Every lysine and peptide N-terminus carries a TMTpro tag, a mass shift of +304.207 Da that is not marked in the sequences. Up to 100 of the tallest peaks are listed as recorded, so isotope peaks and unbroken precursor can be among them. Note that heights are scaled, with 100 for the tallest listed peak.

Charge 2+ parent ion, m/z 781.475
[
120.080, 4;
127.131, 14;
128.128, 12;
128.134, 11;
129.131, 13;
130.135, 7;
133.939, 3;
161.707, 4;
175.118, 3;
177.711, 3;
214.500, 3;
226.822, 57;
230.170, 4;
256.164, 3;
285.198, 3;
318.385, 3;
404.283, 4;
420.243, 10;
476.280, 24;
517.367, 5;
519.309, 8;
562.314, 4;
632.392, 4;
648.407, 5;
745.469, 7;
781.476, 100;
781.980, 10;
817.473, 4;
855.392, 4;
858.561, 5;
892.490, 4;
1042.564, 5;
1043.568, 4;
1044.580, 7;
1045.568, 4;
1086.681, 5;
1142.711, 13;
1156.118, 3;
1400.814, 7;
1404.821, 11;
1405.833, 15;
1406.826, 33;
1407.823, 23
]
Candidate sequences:
  DVIILLDSITR | 99%
Share of listed intensity explained: 53%
Bond coverage: 7 of 10
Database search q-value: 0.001
Neutral mass: 1560.935 Da
Residues the ladder does not order: L6-D7, S8-T10
Interpreted peaks: 127.131 -> tag reporter, 128.128 -> tag reporter, 128.134 -> tag reporter, 129.131 -> tag reporter, 130.135 -> tag reporter, 175.118 -> y1+, 420.243 -> b1+, 476.280 -> y4+, 519.309 -> b2+, 632.392 -> b3+, 745.469 -> b4+, 781.476 -> parent++, 781.980 -> parent++ iso1, 817.473 -> y7+, 858.561 -> b5+, 1086.681 -> b7+, 1142.711 -> y10+

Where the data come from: The sample was digested using trypsin. Instrument: Orbitrap Fusion Lumos.